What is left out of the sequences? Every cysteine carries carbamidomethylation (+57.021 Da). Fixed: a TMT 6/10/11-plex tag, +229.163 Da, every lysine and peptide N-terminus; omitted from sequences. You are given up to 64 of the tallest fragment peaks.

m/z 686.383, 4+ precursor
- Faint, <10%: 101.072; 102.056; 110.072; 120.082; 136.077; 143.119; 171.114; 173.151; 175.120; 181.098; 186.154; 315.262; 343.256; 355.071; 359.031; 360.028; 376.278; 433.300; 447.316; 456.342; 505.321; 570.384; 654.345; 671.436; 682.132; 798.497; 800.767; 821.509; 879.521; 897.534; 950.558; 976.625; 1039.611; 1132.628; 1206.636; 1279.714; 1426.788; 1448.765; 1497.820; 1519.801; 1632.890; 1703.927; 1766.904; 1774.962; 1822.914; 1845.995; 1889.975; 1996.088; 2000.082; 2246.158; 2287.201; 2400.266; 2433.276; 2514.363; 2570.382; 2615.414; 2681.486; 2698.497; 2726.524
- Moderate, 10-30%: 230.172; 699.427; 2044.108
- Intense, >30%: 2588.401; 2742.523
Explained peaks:
  376.278 y1
  505.321 y2
  976.625 y4
  1448.765 y8
  1519.801 y9
  1632.890 y10
  1703.927 y11
  1774.962 y12
  1845.995 y13
  2044.108 y15
  2287.201 y17
  2400.266 y18
  800.767 y18 3+
  343.256 b1
  456.342 b2
  570.384 b3
  699.427 b4
  897.534 b6
  1039.611 b8
  1766.904 b15
  879.521 b6-H2O
  950.558 b7-H2O
  315.262 a1
  671.436 a4
  682.132 prec-NH3 4+
  2742.523 prec
  102.056 immonium E
  120.082 immonium F
  230.172 intact tag
Best candidate: IINEPTAAALAFGMDKNEK plus a sodium ion in place of a proton (+21.982 Da), site not determined, strong
Protein: Chaperone protein DnaK (dnaK, Q0K757) | Protein positions: 168-186 | Protein's organism: Cupriavidus necator | Precursor neutral mass: 2741.503 Da

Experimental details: Source organism: Cupriavidus necator H16. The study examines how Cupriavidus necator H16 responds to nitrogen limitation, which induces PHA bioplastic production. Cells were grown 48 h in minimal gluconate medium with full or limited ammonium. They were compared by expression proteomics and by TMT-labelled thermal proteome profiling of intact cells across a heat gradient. Conditions of this sample: strain: H16; material: cells. Proteins were digested with trypsin. What were the spectra measured on? Q Exactive. Fragment m/z values are singly charged equivalents where a charge could be assigned, and as recorded otherwise.